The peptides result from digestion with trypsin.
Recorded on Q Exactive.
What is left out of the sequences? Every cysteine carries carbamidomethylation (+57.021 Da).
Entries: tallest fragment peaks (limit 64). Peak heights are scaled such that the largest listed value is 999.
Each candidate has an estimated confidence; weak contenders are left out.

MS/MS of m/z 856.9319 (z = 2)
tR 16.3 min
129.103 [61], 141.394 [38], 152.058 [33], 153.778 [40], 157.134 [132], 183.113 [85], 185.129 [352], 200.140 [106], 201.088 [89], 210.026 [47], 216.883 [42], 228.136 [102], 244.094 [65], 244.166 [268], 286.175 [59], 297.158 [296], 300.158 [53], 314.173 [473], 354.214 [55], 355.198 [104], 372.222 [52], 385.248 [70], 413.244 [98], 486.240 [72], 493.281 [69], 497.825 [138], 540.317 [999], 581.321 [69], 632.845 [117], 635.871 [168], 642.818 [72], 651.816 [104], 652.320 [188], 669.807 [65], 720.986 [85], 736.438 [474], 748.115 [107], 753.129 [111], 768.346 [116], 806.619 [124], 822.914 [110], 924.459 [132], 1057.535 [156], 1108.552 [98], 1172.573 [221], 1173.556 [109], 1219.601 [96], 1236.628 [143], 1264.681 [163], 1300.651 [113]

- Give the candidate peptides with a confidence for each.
  LAEVQDSSM(+15.99)PVPAQPK
Posterior probability: 90%

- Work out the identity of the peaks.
  129.10 is y1-H2O, 157.13 is a2, 185.13 is b2, 200.14 is int(VQ-CO), 201.09 is int(AE), 228.14 is int(VQ), 244.09 is int(QD), 244.17 is y2, 286.18 is a3, 297.16 is int(PAQ), 300.16 is int(AEV), 314.17 is b3, 354.21 is y3-H2O, 355.20 is y3-NH3, 372.22 is y3, 385.25 is a4, 413.24 is b4, 493.28 is int(PVPAQ), 540.32 is y5, 736.44 is y7, 1057.54 is y10, 1172.57 is y11, 1173.56 is b11, 1236.63 is y12-CH4SO

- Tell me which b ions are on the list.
  b2, b3, b4 and b11.

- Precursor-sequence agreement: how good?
  The error is +2.4 ppm, given a calculated m/z of 856.9298.

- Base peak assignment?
  m/z 540.317 is due to y5, that is, the last 5 residues (PAQPK), charge 1+.

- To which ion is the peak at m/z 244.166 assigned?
  Peak m/z 244.166 -> y2: the last 2 residues (PK), charge 1+.